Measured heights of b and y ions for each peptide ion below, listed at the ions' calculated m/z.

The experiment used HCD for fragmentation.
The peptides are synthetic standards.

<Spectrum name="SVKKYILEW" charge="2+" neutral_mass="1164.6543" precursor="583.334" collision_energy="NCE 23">
<productMz>187.108 205.097 334.140 447.224 481.289 490.284 606.361 719.445 723.371 832.529 851.466 961.572 979.561</productMz>
<rel_int>28 100 19 15 74 48 6 23 5 46 18 63 40</rel_int>
<ion>"b2" "y1" "y2" "y3" "b8 2+" "y7 2+" "b5" "b6" "y5" "b7" "y6" "b8" "y7"</ion>
</Spectrum>

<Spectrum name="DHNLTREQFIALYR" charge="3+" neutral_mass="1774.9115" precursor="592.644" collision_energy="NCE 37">
<productMz>175.119 253.093 338.182 367.136 369.188 433.709 451.266 480.220 497.739 522.303 571.273 598.333 635.388 648.857 663.333 705.399 762.420 782.456 866.411 910.515 994.470 1039.557 1325.660</productMz>
<rel_int>34 89 8 14 2 2 9 6 7 35 6 4 19 22 1 36 100 13 1 8 2 10 1</rel_int>
<ion>"y1" "b2" "y2" "b3" "b6 2+" "b7 2+" "y3" "b4" "b8 2+" "y4" "b9 2+" "y9 2+" "y5" "y10 2+" "b11 2+" "y11 2+" "y12 2+" "y6" "b7" "y7" "b8" "y8" "b11"</ion>
</Spectrum>

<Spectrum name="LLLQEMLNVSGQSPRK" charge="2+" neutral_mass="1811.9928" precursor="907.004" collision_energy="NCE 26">
<productMz>227.175 400.267 468.318 487.299 597.361 672.379 737.378 759.411 793.920 858.479 972.522 1054.597 1085.606 1216.647 1345.689 1473.748</productMz>
<rel_int>15 11 8 9 9 27 46 54 100 13 82 10 31 32 29 11</rel_int>
<ion>"b2" "y3" "b4" "y4" "b5" "y6" "y13 2+" "y7" "y14 2+" "y8" "y9" "b9" "y10" "y11" "y12" "y13"</ion>
</Spectrum>

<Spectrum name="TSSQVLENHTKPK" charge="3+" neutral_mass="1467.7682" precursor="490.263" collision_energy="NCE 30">
<productMz>147.113 189.087 244.166 276.119 305.687 362.709 372.261 404.178 427.230 473.308 483.772 503.246 533.306 597.336 640.852 684.367 724.410 853.453 966.537 1065.605</productMz>
<rel_int>4 68 42 1 2 6 6 3 8 9 38 3 50 16 100 42 8 10 15 8</rel_int>
<ion>"y1" "b2" "y2" "b3" "y5 2+" "y6 2+" "y3" "b4" "y7 2+" "y4" "y8 2+" "b5" "y9 2+" "y10 2+" "y11 2+" "y12 2+" "y6" "y7" "y8" "y9"</ion>
</Spectrum>

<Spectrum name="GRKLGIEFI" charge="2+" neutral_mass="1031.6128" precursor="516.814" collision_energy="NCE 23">
<productMz>132.102 214.130 279.170 313.211 342.225 377.732 408.213 451.266 455.309 512.330 625.414 754.457 819.497 901.525</productMz>
<rel_int>7 2 37 2 2 21 3 100 5 2 18 42 2 6</rel_int>
<ion>"y1" "b2" "y2" "b6 2+" "b3" "b7 2+" "y3" "b8 2+" "b4" "b5" "b6" "b7" "y7" "b8"</ion>
</Spectrum>

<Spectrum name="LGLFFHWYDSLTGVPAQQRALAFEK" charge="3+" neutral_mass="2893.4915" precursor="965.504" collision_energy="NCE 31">
<productMz>147.113 171.113 276.155 284.197 423.224 431.265 494.261 581.322 590.285 629.849 633.801 679.383 690.343 707.894 715.393 740.867 758.418 769.377 858.476 901.472 915.989 962.542 997.521 1064.535 1090.560 1159.090 1161.637 1179.562 1258.690 1266.594 1379.678 1414.780 1515.828 1537.747 1636.816</productMz>
<rel_int>32 7 18 18 17 7 12 7 4 65 11 5 3 7 31 5 10 7 8 20 6 13 16 5 17 10 6 9 100 10 6 11 6 13 11</rel_int>
<ion>"y1" "b2" "y2" "b3" "y3" "b4" "y4" "y10 2+" "b9 2+" "y11 2+" "b10 2+" "y12 2+" "b11 2+" "y13 2+" "b6" "b12 2+" "y14 2+" "b13 2+" "y16 2+" "b7" "y17 2+" "y8" "y18 2+" "b8" "y19 2+" "y20 2+" "y10" "b9" "y11" "b10" "b11" "y13" "y14" "b13" "b14"</ion>
</Spectrum>

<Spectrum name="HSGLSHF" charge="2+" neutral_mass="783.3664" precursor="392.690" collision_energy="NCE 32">
<productMz>166.086 198.106 225.098 282.120 303.145 310.151 390.177 395.204 482.236 503.261 560.283 619.295 647.315</productMz>
<rel_int>16 2 100 13 75 21 28 31 72 3 11 4 24</rel_int>
<ion>"y1" "b4 2+" "b2" "b3" "y2" "b6 2+" "y3" "b4" "b5" "y4" "y5" "b6" "y6"</ion>
</Spectrum>

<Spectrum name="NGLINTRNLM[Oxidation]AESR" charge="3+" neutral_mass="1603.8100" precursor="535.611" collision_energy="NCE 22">
<productMz>172.072 175.119 262.151 285.156 361.679 391.194 398.240 462.231 496.751 498.783 547.275 572.301 604.296 607.819 609.266 660.838 717.380 745.891</productMz>
<rel_int>11 3 2 31 2 1 6 4 2 1 11 5 63 1 4 100 13 10</rel_int>
<ion>"b2" "y1" "y2" "b3" "y6 2+" "y3" "b4" "y4" "y8 2+" "b9 2+" "y9 2+" "b10 2+" "y10 2+" "b11 2+" "y5" "y11 2+" "y12 2+" "y13 2+"</ion>
</Spectrum>

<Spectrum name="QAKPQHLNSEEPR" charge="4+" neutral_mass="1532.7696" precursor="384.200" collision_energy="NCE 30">
<productMz>110.071 136.589 175.119 272.172 366.170 401.214 425.251 459.251 491.241 502.767 530.257 603.797 617.289 690.368 731.332 844.416</productMz>
<rel_int>20 8 35 100 2 28 1 3 4 5 10 3 9 1 8 2</rel_int>
<ion>"immonium H" "y2 2+" "y1" "y2" "y6 2+" "y3" "b4" "b8 2+" "y8 2+" "b9 2+" "y4" "y10 2+" "y5" "b6" "y6" "y7"</ion>
</Spectrum>

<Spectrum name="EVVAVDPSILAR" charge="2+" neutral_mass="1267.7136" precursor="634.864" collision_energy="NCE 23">
<productMz>175.119 229.118 246.156 328.187 328.708 359.240 386.222 399.224 435.756 471.274 472.324 498.292 520.809 559.356 570.343 613.319 656.409 771.436 870.504 910.488 941.541 1023.572 1040.610 1094.609</productMz>
<rel_int>4 77 5 53 7 8 5 67 5 7 1 31 42 3 1 10 79 100 49 1 49 1 25 1</rel_int>
<ion>"y1" "b2" "y2" "b3" "y6 2+" "y3" "y7 2+" "b4" "y8 2+" "y9 2+" "y4" "b5" "y10 2+" "y5" "y11 2+" "b6" "y6" "y7" "y8" "b9" "y9" "b10" "y10" "b11"</ion>
</Spectrum>

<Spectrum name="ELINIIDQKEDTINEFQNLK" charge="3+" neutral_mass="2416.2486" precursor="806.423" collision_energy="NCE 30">
<productMz>147.113 243.134 260.197 356.218 374.240 470.261 502.298 583.345 649.367 739.878 778.409 803.907 861.421 892.452 917.963 974.505 1005.536 1031.526 1088.068 1106.584 1221.611 1350.654</productMz>
<rel_int>24 95 17 17 31 30 20 17 47 18 39 34 35 100 71 33 23 64 32 23 31 38</rel_int>
<ion>"y1" "b2" "y2" "b3" "y3" "b4" "y4" "b5" "y5" "y12 2+" "y6" "y13 2+" "y14 2+" "y7" "y15 2+" "y16 2+" "y8" "y17 2+" "y18 2+" "y9" "y10" "y11"</ion>
</Spectrum>

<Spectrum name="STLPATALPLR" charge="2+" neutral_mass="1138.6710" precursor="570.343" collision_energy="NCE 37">
<productMz>175.119 189.087 288.203 302.171 335.716 371.235 385.256 399.224 419.761 476.303 498.340 569.377 670.425 741.462 838.515 951.599</productMz>
<rel_int>8 11 1 1 1 1 22 1 16 1 13 20 49 37 100 4</rel_int>
<ion>"y1" "b2" "y2" "b3" "y6 2+" "y7 2+" "y3" "b4" "y8 2+" "y9 2+" "y4" "y5" "y6" "y7" "y8" "y9"</ion>
</Spectrum>